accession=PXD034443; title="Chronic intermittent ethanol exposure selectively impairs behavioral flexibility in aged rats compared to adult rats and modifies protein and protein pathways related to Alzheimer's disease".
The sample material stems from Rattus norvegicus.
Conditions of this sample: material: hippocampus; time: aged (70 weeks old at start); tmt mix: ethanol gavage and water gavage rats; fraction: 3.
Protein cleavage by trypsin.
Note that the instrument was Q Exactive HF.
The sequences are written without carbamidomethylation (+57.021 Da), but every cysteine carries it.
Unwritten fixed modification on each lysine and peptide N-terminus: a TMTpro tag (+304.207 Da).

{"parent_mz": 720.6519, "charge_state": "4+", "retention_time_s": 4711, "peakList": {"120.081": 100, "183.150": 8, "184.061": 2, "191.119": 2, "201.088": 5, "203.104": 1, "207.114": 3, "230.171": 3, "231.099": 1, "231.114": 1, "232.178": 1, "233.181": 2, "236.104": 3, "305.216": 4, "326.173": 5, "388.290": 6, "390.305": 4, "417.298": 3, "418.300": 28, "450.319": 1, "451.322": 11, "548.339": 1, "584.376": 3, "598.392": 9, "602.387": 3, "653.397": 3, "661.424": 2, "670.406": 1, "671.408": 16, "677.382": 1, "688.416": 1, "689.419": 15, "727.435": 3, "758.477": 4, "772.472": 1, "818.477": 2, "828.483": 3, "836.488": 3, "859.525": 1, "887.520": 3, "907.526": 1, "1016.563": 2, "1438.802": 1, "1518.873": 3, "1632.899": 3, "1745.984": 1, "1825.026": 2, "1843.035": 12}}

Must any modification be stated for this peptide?
No, none to report.

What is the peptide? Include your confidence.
{"LPSSFAEPLDKEETEFK": "near certain"}

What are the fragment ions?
[(120.081, "imm. F"), (201.088, "int. AE"), (203.104, "int. ET-CO"), (231.099, "int. ET"), (305.216, "intact tag"), (326.173, "int. PLD"), (390.305, "a1"), (418.300, "b1"), (451.322, "y1"), (548.339, "int. DK"), (584.376, "b3-H2O"), (598.392, "y2"), (602.387, "b3"), (661.424, "a4"), (671.408, "b4-H2O"), (677.382, "int. DKE"), (689.419, "b4"), (727.435, "y3"), (758.477, "int. PLDK"), (818.477, "b5-H2O"), (828.483, "y4"), (836.488, "b5"), (887.520, "int. PLDKE"), (907.526, "b6"), (1016.563, "int. PLDKEE"), (1518.873, "y7")]

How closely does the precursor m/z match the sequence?
The calculated m/z is 720.6519, so the error is 0.0 ppm.

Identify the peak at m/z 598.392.
That peak, m/z 598.392, is y2: the last 2 residues (FK), charge 1+.